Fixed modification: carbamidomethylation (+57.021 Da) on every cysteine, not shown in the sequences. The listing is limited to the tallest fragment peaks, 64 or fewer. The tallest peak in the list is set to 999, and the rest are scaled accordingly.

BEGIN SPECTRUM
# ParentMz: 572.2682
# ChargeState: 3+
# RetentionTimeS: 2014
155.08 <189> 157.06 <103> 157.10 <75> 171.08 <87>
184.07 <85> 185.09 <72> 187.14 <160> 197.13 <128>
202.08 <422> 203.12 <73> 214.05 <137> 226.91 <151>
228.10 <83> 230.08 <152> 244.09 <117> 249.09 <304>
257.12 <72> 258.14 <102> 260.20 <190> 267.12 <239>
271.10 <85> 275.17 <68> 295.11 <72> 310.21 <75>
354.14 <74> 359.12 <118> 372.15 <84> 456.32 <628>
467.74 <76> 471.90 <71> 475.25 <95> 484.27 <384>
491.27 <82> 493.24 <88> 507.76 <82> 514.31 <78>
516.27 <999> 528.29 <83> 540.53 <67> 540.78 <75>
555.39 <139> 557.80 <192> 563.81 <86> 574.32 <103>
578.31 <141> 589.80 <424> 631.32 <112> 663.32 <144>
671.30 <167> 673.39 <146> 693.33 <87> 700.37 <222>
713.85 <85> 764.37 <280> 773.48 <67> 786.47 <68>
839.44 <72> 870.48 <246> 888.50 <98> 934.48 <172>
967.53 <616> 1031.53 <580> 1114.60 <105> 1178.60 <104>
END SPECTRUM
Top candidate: SGGSTMYPGIADRM(ox)QK 99%
Modified residues: oxidation on M14
Calculated mass: 1713.7814 Da
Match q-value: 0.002
Neutral mass: 1713.783 Da
Matched peaks: 184.07 -> b3-H2O; 202.08 -> b3; 258.14 -> y2-NH3; 271.10 -> b4-H2O; 275.17 -> y2; 372.15 -> b5-H2O; 467.74 -> y8 2+; 484.27 -> y9-CH4SO 2+; 507.76 -> y9-NH3 2+; 514.31 -> y4-CH4SO; 516.27 -> y9 2+; 578.31 -> y4; 631.32 -> y11-CH4SO 2+; 663.32 -> y11 2+; 693.33 -> y5; 700.37 -> y6-CH4SO; 713.85 -> y12 2+; 764.37 -> y6; 870.48 -> y8-CH4SO; 934.48 -> y8; 967.53 -> y9-CH4SO; 1031.53 -> y9

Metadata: The digesting enzyme was trypsin. Which instrument and fragmentation? Orbitrap Exploris 480 and HCD.